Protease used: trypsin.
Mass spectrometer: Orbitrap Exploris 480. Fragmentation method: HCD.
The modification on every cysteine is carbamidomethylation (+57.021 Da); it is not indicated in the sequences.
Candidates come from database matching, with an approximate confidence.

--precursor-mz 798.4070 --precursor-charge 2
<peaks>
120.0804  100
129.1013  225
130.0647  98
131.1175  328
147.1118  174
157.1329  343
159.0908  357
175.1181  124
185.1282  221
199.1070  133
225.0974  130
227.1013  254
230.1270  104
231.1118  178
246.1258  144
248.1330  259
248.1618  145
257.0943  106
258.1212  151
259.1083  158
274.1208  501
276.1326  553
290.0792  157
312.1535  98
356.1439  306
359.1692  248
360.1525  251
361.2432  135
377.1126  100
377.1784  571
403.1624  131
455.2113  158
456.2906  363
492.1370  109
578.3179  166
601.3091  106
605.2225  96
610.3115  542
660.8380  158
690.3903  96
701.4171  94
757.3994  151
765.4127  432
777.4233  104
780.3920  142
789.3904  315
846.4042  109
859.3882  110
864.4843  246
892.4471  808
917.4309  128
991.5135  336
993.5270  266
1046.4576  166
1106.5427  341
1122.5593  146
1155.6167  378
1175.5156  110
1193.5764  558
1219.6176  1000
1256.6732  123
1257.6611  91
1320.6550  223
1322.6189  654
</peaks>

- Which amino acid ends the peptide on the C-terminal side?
  K, lysine.

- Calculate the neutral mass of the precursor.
  M = (m/z − 1.00728) × 2 = 1594.799 Da.

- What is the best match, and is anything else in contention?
  QFTPEEVSAM(ox)VLTK
Est. probability: 0.90

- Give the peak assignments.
  120.08 [Imm-F], 129.10 [y1-18], 147.11 [y1], 248.13 [a2], 248.16 [y2], 258.12 [b2-18], 259.11 [b2-17], 276.13 [b2], 356.14 [internal PEE], 359.17 [b3-18], 360.15 [b3-17], 361.24 [y3], 377.18 [b3], 455.21 [internal PEEV], 601.31 [y11-18(2+)], 610.31 [y11(2+)], 660.84 [y12(2+)], 701.42 [y7-64], 765.41 [y7], 789.39 [p-18(2+)], 864.48 [y8], 993.53 [y9], 1122.56 [y10], 1155.62 [y11-64], 1219.62 [y11], 1256.67 [y12-64], 1320.66 [y12]

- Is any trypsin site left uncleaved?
  None.

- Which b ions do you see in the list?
  b2 and b3.